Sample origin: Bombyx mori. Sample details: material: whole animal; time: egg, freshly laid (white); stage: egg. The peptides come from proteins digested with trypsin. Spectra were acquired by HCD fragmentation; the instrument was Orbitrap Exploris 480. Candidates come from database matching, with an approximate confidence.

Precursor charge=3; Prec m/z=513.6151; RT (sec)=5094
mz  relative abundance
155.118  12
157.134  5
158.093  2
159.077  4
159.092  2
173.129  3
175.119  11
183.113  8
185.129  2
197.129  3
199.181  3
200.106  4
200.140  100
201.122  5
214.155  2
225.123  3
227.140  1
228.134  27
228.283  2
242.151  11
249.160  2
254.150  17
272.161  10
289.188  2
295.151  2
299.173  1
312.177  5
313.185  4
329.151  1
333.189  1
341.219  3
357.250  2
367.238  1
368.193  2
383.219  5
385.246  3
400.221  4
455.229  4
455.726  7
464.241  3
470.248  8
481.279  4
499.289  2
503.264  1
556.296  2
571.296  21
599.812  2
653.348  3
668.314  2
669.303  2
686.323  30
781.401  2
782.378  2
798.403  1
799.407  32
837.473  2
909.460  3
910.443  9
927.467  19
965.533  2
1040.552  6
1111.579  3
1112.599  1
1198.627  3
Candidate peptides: {"[Carbamidomethyl]-GLISALQLDTSAHR": "likely, 70%"}
Precursor neutral mass: 1537.823 Da
Fragment annotation: 157.134 internal-AL-CO; 158.093 y1-NH3; 159.077 internal-SA; 173.129 internal-IS-CO; 175.119 y1; 183.113 internal-IS-H2O; 185.129 internal-AL; 200.140 a2; 201.122 internal-IS; 214.155 internal-LQ-CO; 228.134 b2; 242.151 internal-LQ; 254.150 internal-ISA-H2O; 272.161 internal-ISA; 295.151 y2-NH3; 312.177 y2; 313.185 internal-ALQ; 341.219 b3; 383.219 y3; 385.246 internal-LISA; 400.221 internal-SALQ; 455.229 y8-H2O²⁺; 455.726 y8-NH3²⁺; 464.241 y8²⁺; 470.248 y4; 481.279 b5-H2O; 499.289 b5; 556.296 y10²⁺; 571.296 y5; 599.812 y11²⁺; 668.314 y6-H2O; 669.303 y6-NH3; 686.323 y6; 781.401 y7-H2O; 782.378 y7-NH3; 799.407 y7; 909.460 y8-H2O; 910.443 y8-NH3; 927.467 y8; 1040.552 y9; 1111.579 y10; 1198.627 y11